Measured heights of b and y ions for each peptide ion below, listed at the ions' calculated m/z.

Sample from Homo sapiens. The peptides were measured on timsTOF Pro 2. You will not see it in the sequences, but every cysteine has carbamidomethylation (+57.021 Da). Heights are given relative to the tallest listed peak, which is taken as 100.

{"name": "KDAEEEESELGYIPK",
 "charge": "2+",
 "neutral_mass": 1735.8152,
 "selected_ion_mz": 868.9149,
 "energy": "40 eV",
 "ions": [[244.129, 100, "b2"], [244.166, 70, "y2"], [315.166, 71, "b3"], [357.250, 46, "y3"], [444.209, 73, "b4"], [690.419, 64, "y6"], [702.294, 42, "b6"], [831.337, 50, "b7"], [1160.495, 43, "b10"]]}

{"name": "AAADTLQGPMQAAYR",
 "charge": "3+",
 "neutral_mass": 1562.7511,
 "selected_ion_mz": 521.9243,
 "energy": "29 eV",
 "ions": [[329.146, 50, "b4"], [338.182, 87, "y2"], [409.219, 100, "y3"], [430.193, 60, "b5"], [447.219, 69, "y8^2"], [480.257, 61, "y4"], [511.248, 48, "y9^2"], [543.277, 46, "b6"], [608.315, 87, "y5"], [671.336, 74, "b7"], [711.346, 39, "y13^2"], [728.357, 31, "b8"], [739.356, 70, "y6"], [836.408, 41, "y7"], [893.430, 49, "y8"], [956.451, 66, "b10"], [1021.488, 44, "y9"]]}

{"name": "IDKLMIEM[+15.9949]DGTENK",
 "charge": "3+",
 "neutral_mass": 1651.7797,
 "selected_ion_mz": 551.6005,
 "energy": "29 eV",
 "ions": [[261.156, 82, "y2"], [357.213, 64, "b3"], [390.198, 85, "y3"], [470.297, 61, "b4"], [491.246, 51, "y4"], [526.732, 79, "y9^2"], [548.267, 87, "y5"], [601.338, 100, "b5"], [663.294, 92, "y6"], [712.842, 67, "y12^2"], [714.422, 79, "b6"], [770.355, 69, "y13^2"], [810.330, 61, "y7"], [843.464, 53, "b7"], [939.372, 48, "y8"], [1052.456, 56, "y9"]]}

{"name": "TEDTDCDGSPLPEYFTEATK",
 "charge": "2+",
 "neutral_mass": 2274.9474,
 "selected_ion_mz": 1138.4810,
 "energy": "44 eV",
 "ions": [[319.198, 62, "y3"], [447.172, 67, "b4"], [448.240, 82, "y4"], [549.288, 100, "y5"], [562.199, 45, "b5"], [696.356, 67, "y6"], [837.257, 77, "b7"], [859.420, 87, "y7"], [894.278, 39, "b8"], [981.310, 63, "b9"], [1085.515, 50, "y9"], [1191.447, 60, "b11"], [1295.652, 59, "y11"], [1439.705, 79, "y13"]]}

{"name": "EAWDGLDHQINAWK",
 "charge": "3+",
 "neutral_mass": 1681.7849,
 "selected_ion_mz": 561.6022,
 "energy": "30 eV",
 "ions": [[333.192, 46, "y2"], [404.229, 36, "y3"], [518.272, 12, "y4"], [591.307, 72, "y10^2"], [631.356, 48, "y5"], [648.820, 100, "y11^2"], [741.860, 55, "y12^2"], [759.415, 35, "y6"], [777.378, 64, "y13^2"], [1011.501, 29, "y8"]]}

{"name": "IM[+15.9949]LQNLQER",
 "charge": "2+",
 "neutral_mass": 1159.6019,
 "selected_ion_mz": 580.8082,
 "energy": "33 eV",
 "ions": [[261.127, 59, "b2"], [374.211, 37, "b3"], [432.220, 53, "y3"], [502.269, 40, "b4"], [545.304, 59, "y4"], [659.347, 66, "y5"], [787.406, 100, "y6"], [857.455, 31, "b7"], [900.490, 58, "y7"], [1047.525, 30, "y8"]]}

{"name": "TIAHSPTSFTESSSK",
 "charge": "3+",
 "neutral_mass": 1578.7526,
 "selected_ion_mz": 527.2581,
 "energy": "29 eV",
 "ions": [[408.209, 95, "y4"], [423.235, 44, "b4"], [510.267, 67, "b5"], [537.251, 100, "y5"], [630.299, 47, "b12^2"], [638.299, 43, "y6"], [795.400, 56, "b8"]]}

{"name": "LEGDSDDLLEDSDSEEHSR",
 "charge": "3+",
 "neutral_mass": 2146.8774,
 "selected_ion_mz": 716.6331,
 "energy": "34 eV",
 "ions": [[243.134, 53, "b2"], [262.151, 62, "y2"], [652.273, 99, "y11^2"], [657.295, 25, "y5"], [708.815, 46, "y12^2"], [732.268, 49, "b7"], [744.327, 57, "y6"], [823.842, 48, "y14^2"], [845.352, 57, "b8"], [859.354, 32, "y7"], [946.386, 58, "y8"], [953.383, 100, "y17^2"], [1017.904, 46, "y18^2"], [1190.456, 47, "y10"]]}

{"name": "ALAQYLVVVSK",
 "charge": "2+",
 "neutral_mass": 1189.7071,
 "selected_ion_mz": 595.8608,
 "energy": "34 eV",
 "ions": [[256.166, 71, "b3"], [333.213, 30, "y3"], [384.224, 90, "b4"], [432.282, 100, "y4"], [531.350, 77, "y5"], [547.287, 62, "b5"], [644.434, 53, "y6"], [660.372, 50, "b6"], [807.497, 84, "y7"], [935.556, 35, "y8"], [1006.593, 75, "y9"]]}

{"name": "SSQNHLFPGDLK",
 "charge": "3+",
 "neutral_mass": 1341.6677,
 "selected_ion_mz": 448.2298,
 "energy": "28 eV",
 "ions": [[417.173, 71, "b4"], [463.758, 78, "y8^2"], [520.780, 38, "y9^2"], [529.298, 100, "y5"], [554.232, 46, "b5"], [628.325, 85, "y11^2"], [667.316, 52, "b6"], [676.366, 70, "y6"], [789.451, 49, "y7"], [814.384, 58, "b7"], [926.509, 30, "y8"]]}

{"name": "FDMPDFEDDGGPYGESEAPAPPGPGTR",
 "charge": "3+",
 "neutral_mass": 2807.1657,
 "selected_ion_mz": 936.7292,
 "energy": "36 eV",
 "ions": [[263.103, 62, "b2"], [341.188, 55, "y7^2"], [394.143, 32, "b3"], [425.233, 68, "y9^2"], [460.751, 48, "y10^2"], [487.262, 37, "y5"], [584.315, 52, "y6"], [606.223, 39, "b5"], [661.820, 45, "y14^2"], [681.368, 45, "y7"], [753.291, 40, "b6"], [791.878, 65, "y16^2"], [849.458, 100, "y9"], [882.334, 25, "b7"], [906.413, 40, "y19^2"], [920.495, 35, "y10"], [997.361, 12, "b8"], [1112.388, 34, "b9"], [1136.569, 26, "y12"]]}

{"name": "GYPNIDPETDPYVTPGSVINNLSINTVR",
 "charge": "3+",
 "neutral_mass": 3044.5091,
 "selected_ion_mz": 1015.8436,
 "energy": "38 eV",
 "ions": [[221.092, 59, "b2"], [274.187, 44, "y2"], [432.188, 25, "b4"], [489.278, 45, "y4"], [545.272, 24, "b5"], [572.328, 44, "y10^2"], [602.362, 60, "y5"], [660.299, 26, "b6"], [665.378, 50, "y12^2"], [689.394, 25, "y6"], [742.415, 100, "y14^2"], [792.939, 50, "y15^2"], [802.478, 44, "y7"], [842.473, 31, "y16^2"], [916.521, 19, "y8"], [987.442, 62, "b9"], [1030.045, 47, "y19^2"], [1030.564, 44, "y9"], [1102.469, 29, "b10"], [1143.648, 58, "y10"], [1193.616, 26, "y22^2"], [1251.130, 47, "y23^2"], [1362.585, 50, "b12"], [1386.770, 19, "y13"], [1461.653, 45, "b13"], [1562.701, 45, "b14"], [1584.870, 20, "y15"]]}

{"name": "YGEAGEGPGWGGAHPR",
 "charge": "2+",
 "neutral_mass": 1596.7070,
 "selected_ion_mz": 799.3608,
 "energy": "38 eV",
 "ions": [[272.172, 74, "y2"], [350.135, 100, "b3"], [409.231, 22, "y3"], [537.289, 75, "y5"], [594.311, 31, "y6"], [607.236, 59, "b6"], [664.257, 51, "b7"], [780.390, 79, "y7"], [818.332, 68, "b9"], [837.411, 68, "y8"], [934.464, 85, "y9"], [991.486, 32, "y10"], [1004.411, 34, "b10"], [1120.528, 21, "y11"], [1177.550, 41, "y12"]]}

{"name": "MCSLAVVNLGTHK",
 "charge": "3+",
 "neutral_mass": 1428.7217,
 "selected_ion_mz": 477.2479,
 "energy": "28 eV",
 "ions": [[193.113, 68, "y3^2"], [335.188, 48, "y6^2"], [384.722, 51, "y7^2"], [385.219, 75, "y3"], [434.256, 59, "y8^2"], [442.241, 65, "y4"], [526.317, 55, "y10^2"], [555.325, 42, "y5"], [563.232, 46, "b5"], [662.300, 10, "b6"], [669.368, 79, "y6"], [761.368, 33, "b7"], [768.436, 100, "y7"], [867.505, 37, "y8"], [938.542, 50, "y9"], [1146.565, 44, "b11"]]}